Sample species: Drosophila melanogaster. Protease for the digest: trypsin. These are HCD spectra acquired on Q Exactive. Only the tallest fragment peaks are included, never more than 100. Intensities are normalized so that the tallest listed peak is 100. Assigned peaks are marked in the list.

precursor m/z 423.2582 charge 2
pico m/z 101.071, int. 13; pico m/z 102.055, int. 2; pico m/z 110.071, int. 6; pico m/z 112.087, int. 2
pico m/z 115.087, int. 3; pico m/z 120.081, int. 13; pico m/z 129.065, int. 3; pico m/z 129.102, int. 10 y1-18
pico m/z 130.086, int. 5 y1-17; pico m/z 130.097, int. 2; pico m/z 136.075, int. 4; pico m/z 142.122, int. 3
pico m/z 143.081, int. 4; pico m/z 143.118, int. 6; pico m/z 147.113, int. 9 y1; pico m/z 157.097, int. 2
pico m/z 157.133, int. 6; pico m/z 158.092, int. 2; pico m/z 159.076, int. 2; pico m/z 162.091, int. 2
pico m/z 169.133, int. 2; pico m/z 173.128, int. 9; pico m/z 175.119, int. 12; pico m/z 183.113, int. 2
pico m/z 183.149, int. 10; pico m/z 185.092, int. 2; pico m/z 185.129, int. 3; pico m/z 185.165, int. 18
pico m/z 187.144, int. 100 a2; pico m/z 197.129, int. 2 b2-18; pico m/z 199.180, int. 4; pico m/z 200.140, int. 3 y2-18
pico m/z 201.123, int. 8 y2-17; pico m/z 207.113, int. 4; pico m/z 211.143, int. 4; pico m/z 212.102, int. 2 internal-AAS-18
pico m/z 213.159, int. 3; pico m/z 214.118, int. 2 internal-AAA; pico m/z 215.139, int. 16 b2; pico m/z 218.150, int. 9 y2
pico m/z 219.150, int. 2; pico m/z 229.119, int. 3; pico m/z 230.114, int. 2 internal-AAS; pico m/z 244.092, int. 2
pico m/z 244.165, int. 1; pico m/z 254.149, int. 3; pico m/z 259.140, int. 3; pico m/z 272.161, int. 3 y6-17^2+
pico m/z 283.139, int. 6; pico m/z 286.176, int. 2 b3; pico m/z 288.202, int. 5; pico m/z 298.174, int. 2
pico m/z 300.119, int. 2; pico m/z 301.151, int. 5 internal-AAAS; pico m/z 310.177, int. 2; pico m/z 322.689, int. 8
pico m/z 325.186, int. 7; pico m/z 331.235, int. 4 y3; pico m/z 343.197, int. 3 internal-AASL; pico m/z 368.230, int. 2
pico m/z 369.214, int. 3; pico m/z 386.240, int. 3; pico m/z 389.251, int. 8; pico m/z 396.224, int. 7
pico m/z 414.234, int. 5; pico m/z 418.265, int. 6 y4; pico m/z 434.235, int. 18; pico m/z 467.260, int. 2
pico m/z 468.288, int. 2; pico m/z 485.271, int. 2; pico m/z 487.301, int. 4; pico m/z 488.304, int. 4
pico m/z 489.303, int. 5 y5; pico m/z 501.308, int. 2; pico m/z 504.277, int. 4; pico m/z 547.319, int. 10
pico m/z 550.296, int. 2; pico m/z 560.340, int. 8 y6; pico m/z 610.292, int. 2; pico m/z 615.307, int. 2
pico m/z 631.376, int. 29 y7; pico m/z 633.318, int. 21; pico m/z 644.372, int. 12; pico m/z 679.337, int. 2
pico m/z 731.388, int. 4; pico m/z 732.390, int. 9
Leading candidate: TLAAASLAK
Probability correct: 99%
Modifications: none | Explained intensity: 42% | Bonds covered: 7 of 8 | Protein match: Kinesin like protein 67a (Klp67A, P91945) | Protein positions: 751-759 | Organism: Drosophila melanogaster | Stretches of unproven order: T1-L2